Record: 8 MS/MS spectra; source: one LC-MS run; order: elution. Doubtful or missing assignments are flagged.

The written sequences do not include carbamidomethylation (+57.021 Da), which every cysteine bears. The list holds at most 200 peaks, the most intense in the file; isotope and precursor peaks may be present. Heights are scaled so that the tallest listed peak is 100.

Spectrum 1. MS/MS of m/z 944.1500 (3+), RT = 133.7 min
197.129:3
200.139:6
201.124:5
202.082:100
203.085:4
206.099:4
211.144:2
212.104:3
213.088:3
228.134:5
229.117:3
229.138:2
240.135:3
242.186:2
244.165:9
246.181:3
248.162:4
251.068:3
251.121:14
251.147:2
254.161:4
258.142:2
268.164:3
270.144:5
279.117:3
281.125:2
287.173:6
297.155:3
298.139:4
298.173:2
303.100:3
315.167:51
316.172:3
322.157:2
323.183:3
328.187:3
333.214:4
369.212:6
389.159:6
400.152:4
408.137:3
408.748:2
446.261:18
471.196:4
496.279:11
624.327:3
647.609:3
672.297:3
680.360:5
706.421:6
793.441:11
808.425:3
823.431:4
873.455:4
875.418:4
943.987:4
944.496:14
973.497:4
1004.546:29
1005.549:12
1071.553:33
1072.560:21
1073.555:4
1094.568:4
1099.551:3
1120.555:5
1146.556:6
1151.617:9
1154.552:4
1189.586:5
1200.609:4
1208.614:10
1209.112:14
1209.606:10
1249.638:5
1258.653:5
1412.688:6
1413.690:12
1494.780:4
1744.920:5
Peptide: SNLVDNTN[+0.9840]QVEVLQRDPNSPLYSVK (0.25); alternatively SNLVDNTNQVEVLQRDPNSPLYSVK as its M+1 isotope (0.20); alternatively SNLVDNTNQVEVLQ[+0.9840]RDPNSPLYSVK (0.20); alternatively SNLVDNTNQ[+0.9840]VEVLQRDPNSPLYSVK (0.15)
Marked peaks for the leading candidate: 200.139 internal NL-CO, 201.124 internal VE-CO, 202.082 b2, 203.085 b2 iso1, 211.144 internal PL, 212.104 internal PN, 213.088 internal DP, 228.134 internal NL, 229.117 internal VE, 229.138 internal NL iso1, 246.181 y2, 287.173 a3, 297.155 b3-H2O, 298.139 b3-NH3, 315.167 b3, 316.172 b3 iso1, 328.187 internal LVD, 333.214 y3, 496.279 y4, 706.421 y6, 793.441 y7, 1004.546 y9, 1005.549 y9 iso1, 1094.568 y19++, 1200.609 y21-NH3++, 1249.638 y22-H2O++, 1258.653 y22++, 1744.920 y15

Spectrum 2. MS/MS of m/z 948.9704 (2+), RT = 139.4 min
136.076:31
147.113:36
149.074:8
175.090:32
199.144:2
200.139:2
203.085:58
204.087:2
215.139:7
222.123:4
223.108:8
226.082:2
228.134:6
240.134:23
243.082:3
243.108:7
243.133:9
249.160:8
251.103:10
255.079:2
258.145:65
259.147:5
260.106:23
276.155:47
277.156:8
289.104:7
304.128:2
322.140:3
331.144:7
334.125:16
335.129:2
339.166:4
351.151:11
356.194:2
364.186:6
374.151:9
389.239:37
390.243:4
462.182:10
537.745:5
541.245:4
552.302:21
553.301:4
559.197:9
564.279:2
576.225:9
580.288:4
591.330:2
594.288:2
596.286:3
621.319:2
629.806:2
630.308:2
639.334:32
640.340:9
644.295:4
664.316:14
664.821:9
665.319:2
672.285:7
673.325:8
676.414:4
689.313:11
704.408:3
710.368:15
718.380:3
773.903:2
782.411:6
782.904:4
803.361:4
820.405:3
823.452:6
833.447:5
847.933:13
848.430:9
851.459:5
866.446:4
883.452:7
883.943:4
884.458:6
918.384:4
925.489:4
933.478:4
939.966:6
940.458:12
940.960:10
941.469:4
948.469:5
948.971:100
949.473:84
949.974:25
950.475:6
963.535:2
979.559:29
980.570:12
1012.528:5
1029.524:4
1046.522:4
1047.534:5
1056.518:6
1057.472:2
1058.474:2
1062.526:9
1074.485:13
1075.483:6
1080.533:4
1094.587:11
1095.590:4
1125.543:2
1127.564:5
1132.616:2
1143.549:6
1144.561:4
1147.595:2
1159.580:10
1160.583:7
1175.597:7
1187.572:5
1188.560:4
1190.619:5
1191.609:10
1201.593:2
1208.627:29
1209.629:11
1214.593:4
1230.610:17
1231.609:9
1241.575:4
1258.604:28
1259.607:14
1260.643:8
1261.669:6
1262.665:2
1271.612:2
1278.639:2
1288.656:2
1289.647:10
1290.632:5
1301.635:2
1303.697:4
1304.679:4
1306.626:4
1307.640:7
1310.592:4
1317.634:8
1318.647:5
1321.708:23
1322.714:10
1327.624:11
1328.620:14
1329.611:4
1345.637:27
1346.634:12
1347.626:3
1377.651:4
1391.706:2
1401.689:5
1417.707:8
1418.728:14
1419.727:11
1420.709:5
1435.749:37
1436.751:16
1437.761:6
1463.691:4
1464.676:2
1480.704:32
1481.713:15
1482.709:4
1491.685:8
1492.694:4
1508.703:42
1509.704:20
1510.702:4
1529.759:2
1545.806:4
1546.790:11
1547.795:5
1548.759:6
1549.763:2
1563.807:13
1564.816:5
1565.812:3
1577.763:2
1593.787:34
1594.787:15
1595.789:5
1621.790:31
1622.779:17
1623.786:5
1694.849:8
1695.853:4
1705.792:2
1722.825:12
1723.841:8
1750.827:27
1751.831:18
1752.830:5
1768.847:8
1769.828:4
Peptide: MAMQNLNDRLASYLEK (0.99)
Molecular formula: C80H133N23O26S2
Error: +1.5 ppm
Stretches of unproven order: none
Marked peaks: 136.076 imm(Y), 147.113 y1, 175.090 a2, 200.139 internal NL-CO, 203.085 b2, 204.087 b2 iso1, 215.139 internal LE-CO, 223.108 internal SY-CO, 228.134 internal NL, 243.108 internal QN, 243.133 internal LE, 249.160 internal YL-CO, 251.103 internal SY, 258.145 y2-H2O, 259.147 y2-H2O iso1, 260.106 internal MQ, 276.155 y2, 277.156 internal YL, 304.128 internal ASY-H2O, 322.140 internal ASY, 331.144 internal AMQ, 334.125 b3, 335.129 b3 iso1, 356.194 internal QNL, 364.186 internal SYL, 374.151 internal MQN, 389.239 y3, 390.243 y3 iso1, 462.182 b4, 537.745 b9++, 552.302 y4, 553.301 y4 iso1, 559.197 b5-NH3, 576.225 b5, 594.288 b10++, 621.319 y5-H2O, 629.806 b11++, 630.308 b11++ iso1, 639.334 y5, 640.340 y5 iso1, 664.316 b12-H2O++, 664.821 b12-H2O++ iso1, 665.319 b12-H2O++ iso2, 672.285 b6-NH3, 673.325 b12++, 689.313 b6, 710.368 y6, 718.380 y12++, 773.903 y13-NH3++, 782.411 y13++, 803.361 b7, 823.452 y7, 847.933 y14++, 848.430 y14++ iso1, 883.452 y15++, 918.384 b8, 939.966 precursor-H2O++, 940.458 precursor-NH3++, 940.960 precursor-NH3++ iso1, 941.469 precursor-NH3++ iso2, 948.971 precursor++, 949.473 precursor++ iso1, 949.974 precursor++ iso2, 950.475 precursor++ iso3, 979.559 y8, 980.570 y8 iso1, 1057.472 b9-NH3, 1058.474 b9-NH3 iso1, 1074.485 b9, 1075.483 b9 iso1, 1094.587 y9, 1095.590 y9 iso1, 1187.572 b10, 1190.619 y10-H2O, 1191.609 y10-NH3, 1208.627 y10, 1209.629 y10 iso1, 1230.610 a11, 1231.609 a11 iso1, 1241.575 b11-NH3, 1258.604 b11, 1259.607 b11 iso1, 1303.697 y11-H2O, 1304.679 y11-NH3, 1317.634 a12, 1318.647 a12 iso1, 1321.708 y11, 1322.714 y11 iso1, 1327.624 b12-H2O, 1328.620 b12-NH3, 1345.637 b12, 1346.634 b12 iso1, 1347.626 b12 iso2, 1418.728 y12-NH3, 1419.727 y12-NH3 iso1, 1435.749 y12, 1436.751 y12 iso1, 1437.761 y12 iso2, 1480.704 a13, 1481.713 a13 iso1, 1482.709 a13 iso2, 1491.685 b13-NH3, 1492.694 b13-NH3 iso1, 1508.703 b13, 1509.704 b13 iso1, 1510.702 b13 iso2, 1545.806 y13-H2O, 1546.790 y13-NH3, 1547.795 y13-NH3 iso1, 1563.807 y13, 1564.816 y13 iso1, 1565.812 y13 iso2, 1593.787 a14, 1594.787 a14 iso1, 1595.789 a14 iso2, 1621.790 b14, 1694.849 y14, 1695.853 y14 iso1, 1722.825 a15, 1723.841 a15 iso1, 1750.827 b15, 1751.831 b15 iso1, 1752.830 b15 iso2

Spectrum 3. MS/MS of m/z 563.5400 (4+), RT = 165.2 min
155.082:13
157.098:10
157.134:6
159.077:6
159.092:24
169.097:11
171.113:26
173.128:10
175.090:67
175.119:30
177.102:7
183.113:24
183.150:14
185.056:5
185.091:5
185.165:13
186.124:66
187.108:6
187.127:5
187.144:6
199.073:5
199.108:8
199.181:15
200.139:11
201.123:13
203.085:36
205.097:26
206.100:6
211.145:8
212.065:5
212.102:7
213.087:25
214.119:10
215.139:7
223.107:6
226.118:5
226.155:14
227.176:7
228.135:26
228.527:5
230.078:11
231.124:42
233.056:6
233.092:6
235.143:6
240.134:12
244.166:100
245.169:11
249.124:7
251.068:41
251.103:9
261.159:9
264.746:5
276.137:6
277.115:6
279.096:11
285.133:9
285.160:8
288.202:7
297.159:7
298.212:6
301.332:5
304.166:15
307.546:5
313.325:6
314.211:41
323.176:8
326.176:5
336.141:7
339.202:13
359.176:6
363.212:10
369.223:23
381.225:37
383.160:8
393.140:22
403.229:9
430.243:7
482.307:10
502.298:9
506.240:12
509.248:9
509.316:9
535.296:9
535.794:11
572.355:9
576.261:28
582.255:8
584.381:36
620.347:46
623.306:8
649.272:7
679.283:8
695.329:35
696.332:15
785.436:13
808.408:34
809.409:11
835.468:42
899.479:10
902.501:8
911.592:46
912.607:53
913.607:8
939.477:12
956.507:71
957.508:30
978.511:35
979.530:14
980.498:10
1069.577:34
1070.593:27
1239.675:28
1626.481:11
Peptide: AMFGVYDNIGILGNFEKHPK as its M+1 isotope (0.85)
Molecular formula: C104H156N26O28S
Stretches of unproven order: A1-M2, F3-V5, Y6-I9, G10-I11, F15-E16, P19-K20
Marked peaks: 175.090 a2, 203.085 b2, 226.155 y2-H2O, 244.166 y2, 245.169 y2 iso1, 304.166 internal FGV, 336.141 internal MFG, 363.212 y3-H2O, 381.225 y3, 393.140 internal YDN, 506.240 b5, 509.316 y4, 535.296 y9++, 535.794 y9++ iso1, 620.347 y11++, 785.436 y6, 899.479 y7, 939.477 y8-NH3, 956.507 y8, 957.508 y8 iso1, 1069.577 y9, 1239.675 y11

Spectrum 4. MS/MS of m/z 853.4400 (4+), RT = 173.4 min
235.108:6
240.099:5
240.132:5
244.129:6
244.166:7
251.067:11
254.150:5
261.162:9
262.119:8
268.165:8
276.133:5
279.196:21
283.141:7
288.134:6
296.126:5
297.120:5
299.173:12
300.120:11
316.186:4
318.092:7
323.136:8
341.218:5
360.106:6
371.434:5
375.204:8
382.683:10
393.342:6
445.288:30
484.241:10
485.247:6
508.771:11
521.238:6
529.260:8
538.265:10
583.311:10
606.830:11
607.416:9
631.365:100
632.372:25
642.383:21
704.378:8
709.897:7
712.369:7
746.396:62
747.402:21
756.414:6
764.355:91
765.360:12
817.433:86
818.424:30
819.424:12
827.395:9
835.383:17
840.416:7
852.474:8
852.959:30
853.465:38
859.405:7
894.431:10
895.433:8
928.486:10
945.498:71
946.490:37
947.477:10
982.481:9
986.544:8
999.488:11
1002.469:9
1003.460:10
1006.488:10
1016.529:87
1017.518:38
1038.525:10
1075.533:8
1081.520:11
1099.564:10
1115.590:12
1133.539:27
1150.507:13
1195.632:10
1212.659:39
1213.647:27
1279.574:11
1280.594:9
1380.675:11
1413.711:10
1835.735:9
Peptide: GQLSDDEKFLFVDKNFINSPVAQADWAAKR as its M+1 isotope (0.85)
Molecular formula: C154H233N41O47
Stretches of unproven order: G1-Q2, S4-F9, V12-I17, N18-S19, A27-R30
Marked peaks: 244.129 internal DK, 261.162 internal FL, 262.119 internal NF, 268.165 internal PVA, 299.173 b3, 316.186 y5++, 318.092 internal SDD, 360.106 internal DDE, 375.204 internal NFI, 445.288 y4, 508.771 y9++, 606.830 y11++, 631.365 y5, 632.372 y5 iso1, 746.396 y6, 747.402 y6 iso1, 817.433 y7, 945.498 y8, 999.488 y9-NH3, 1002.469 b9-H2O, 1016.529 y9, 1075.533 y28+++, 1099.564 b19++, 1115.590 y10, 1133.539 b10, 1195.632 y21++, 1212.659 y11, 1280.594 b11, 1413.711 y13

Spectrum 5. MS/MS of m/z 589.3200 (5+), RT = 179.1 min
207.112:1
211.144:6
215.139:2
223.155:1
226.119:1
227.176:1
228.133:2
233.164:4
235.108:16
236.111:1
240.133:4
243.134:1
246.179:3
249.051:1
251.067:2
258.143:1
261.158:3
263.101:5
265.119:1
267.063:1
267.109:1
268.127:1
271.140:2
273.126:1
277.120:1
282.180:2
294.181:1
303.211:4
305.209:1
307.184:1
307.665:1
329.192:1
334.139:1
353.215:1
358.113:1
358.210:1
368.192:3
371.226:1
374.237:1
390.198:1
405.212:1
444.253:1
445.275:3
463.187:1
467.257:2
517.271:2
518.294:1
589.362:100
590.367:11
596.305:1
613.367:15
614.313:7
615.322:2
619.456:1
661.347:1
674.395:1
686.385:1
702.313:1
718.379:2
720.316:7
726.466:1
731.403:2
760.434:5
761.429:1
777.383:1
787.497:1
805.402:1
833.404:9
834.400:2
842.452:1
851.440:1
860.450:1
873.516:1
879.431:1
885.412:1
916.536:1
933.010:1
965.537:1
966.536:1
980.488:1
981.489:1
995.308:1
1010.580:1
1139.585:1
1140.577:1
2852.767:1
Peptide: DFAEKELFPIAAQVDKEHLFPAAQVK as its M+1 isotope (0.90)
Molecular formula: C137H209N33O39
Stretches of unproven order: D1-F2, K5-E6, I10-E17, P21-A22, V25-K26
Marked peaks: 211.144 internal PI, 215.139 internal EL-CO, 228.133 internal QV, 233.164 internal LF-CO, 235.108 a2, 236.111 a2 iso1, 240.133 internal PAA, 243.134 internal EL, 246.179 y2, 258.143 internal EK, 261.158 internal LF, 263.101 b2, 267.109 internal EH, 271.140 internal AAQ, 282.180 internal PIA, 307.184 y6++, 334.139 b3, 353.215 internal PIAA, 358.210 internal LFP, 368.192 internal PAAQ, 371.226 internal KEL, 374.237 y3, 390.198 internal ELF, 445.275 y4, 463.187 b4, 467.257 internal PAAQV, 518.294 internal KELF, 613.367 y6, 702.313 b6-H2O, 720.316 b6, 760.434 y7, 805.402 a7, 833.404 b7, 834.400 b7 iso1, 873.516 y8, 933.010 y17++, 980.488 b8, 981.489 b8 iso1, 1010.580 y9

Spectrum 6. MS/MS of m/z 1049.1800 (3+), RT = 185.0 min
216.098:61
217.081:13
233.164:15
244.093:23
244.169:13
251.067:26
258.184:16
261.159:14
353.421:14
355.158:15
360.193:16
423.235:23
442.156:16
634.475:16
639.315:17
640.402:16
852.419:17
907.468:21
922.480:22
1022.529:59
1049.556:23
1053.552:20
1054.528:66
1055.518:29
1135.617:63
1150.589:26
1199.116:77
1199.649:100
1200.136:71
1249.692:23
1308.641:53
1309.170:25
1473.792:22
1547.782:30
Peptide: NTDQ[+0.9840]ASMPDNTAAQKVSHLLGINVTDFTR (0.30); alternatively N[+0.9840]TDQASMPDNTAAQKVSHLLGINVTDFTR (0.30); alternatively NTDQASMPDNTAAQKVSHLLGINVTDFTR as its M+1 isotope (0.15); alternatively NTDQASMPDN[+0.9840]TAAQKVSHLLGINVTDFTR (0.05)
Marked peaks for the leading candidate: 216.098 b2, 423.235 y3, 442.156 b4-H2O, 639.315 y5, 852.419 y7, 1022.529 y9, 1135.617 y10, 1150.589 y21++, 1199.116 y22++

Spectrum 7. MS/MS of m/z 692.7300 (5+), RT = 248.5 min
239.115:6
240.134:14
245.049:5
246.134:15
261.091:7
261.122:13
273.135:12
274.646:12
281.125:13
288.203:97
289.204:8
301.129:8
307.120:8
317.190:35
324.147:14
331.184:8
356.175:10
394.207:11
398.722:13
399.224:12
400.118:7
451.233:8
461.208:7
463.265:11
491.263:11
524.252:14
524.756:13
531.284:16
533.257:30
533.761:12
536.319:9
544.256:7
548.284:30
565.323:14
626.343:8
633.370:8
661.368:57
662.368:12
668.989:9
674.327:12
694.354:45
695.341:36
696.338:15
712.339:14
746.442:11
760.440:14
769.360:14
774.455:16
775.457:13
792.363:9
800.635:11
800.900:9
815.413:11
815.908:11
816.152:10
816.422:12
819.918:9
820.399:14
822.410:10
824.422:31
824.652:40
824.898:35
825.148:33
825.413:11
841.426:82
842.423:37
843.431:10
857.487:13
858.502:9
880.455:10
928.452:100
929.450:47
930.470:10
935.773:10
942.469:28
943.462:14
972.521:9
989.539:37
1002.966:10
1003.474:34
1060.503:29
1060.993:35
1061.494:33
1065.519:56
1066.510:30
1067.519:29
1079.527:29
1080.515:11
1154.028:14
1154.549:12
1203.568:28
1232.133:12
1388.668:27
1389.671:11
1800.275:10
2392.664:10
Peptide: YPIEHGIITNWDDM[+15.9949]EKIWHHSFYNELR (0.85)
Molecular formula: C159H223N41O45S
Error: -0.2 ppm
Stretches of unproven order: Y1-P2, I3-D12, D13-E15, K16-I17, W18-H19, N24-E25, L26-R27
Marked peaks: 261.122 b2, 288.203 y2, 289.204 y2 iso1, 461.208 internal WHH, 524.252 y8-H2O++, 524.756 y8-H2O++ iso1, 531.284 y4, 533.257 y8++, 533.761 y8++ iso1, 565.323 internal KIWH, 674.327 y15+++, 694.354 y5, 769.360 b13-NH3++, 815.413 y12++, 815.908 y12++ iso1, 841.426 y6, 842.423 y6 iso1, 843.431 y6 iso2, 928.452 y7, 929.450 y7 iso1, 1065.519 y8, 1388.668 y10, 1389.671 y10 iso1

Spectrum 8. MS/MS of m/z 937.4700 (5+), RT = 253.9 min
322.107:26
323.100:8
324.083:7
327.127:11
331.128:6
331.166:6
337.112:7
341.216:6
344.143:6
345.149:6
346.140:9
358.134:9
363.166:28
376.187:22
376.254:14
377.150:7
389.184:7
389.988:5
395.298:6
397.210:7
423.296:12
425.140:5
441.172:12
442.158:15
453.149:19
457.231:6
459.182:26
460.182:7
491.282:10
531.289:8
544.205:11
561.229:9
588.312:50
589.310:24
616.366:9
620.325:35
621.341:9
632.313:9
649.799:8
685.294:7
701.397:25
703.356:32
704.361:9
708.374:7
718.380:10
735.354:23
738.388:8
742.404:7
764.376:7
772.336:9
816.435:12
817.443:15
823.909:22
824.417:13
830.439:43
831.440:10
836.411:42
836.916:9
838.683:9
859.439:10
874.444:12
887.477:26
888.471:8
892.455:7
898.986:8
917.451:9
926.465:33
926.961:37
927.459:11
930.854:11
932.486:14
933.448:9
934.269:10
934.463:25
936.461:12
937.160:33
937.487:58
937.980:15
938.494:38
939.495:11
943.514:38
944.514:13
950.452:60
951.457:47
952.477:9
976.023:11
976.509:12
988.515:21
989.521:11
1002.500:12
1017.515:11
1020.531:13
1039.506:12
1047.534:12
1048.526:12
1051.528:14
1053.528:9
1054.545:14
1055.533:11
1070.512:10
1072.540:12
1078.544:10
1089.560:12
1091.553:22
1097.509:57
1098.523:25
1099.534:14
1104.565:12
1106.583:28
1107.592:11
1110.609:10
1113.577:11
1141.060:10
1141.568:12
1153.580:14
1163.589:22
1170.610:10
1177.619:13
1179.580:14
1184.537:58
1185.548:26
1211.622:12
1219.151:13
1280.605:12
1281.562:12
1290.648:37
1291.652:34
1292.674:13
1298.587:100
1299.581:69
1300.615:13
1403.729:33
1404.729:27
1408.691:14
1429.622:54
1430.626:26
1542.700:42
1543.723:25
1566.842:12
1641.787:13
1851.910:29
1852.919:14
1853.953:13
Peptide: NENTFLDLTVQQIEHLNKTYNTDVPLVLMNSFNTDEDTKK as its M+1 isotope (0.85)
Molecular formula: C204H321N53O71S
Stretches of unproven order: N1-N3, F5-Y20, N21-V24, P25-L26, T38-K40
Marked peaks: 331.128 internal NTD, 358.134 b3, 363.166 internal NTF, 376.187 internal FLD, 376.254 y3, 423.296 internal PLVL, 441.172 b4-H2O, 442.158 b4-NH3, 459.182 b4, 460.182 b4 iso1, 491.282 y4, 620.325 y5, 649.799 y11++, 735.354 y6, 836.411 y7, 917.451 y16-H2O++, 926.465 y16++, 926.961 y16++ iso1, 927.459 y16++ iso2, 950.452 y8, 951.457 y8 iso1, 1047.534 b27+++, 1097.509 y9, 1141.060 y20++, 1141.568 y20++ iso1, 1184.537 y10, 1185.548 y10 iso1, 1281.562 y11-NH3, 1298.587 y11, 1299.581 y11 iso1, 1300.615 b22-NH3++, 1408.691 y36+++, 1429.622 y12, 1430.626 y12 iso1, 1542.700 y13, 1641.787 y14, 1851.910 y16, 1852.919 y16 iso1

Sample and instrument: Organism(s): Homo sapiens. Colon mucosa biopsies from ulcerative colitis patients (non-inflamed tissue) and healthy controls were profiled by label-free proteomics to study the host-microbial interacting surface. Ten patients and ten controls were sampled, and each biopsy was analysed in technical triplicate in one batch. Recorded for this sample: material: colon mucosa biopsy (sigmoid); clinical group: ulcerative colitis (non-inflamed tissue); method: nanoLC C18, Q Exactive Plus, positive DDA, label-free. Peptides were produced with trypsin as the protease. MS2 fragmentation method: HCD.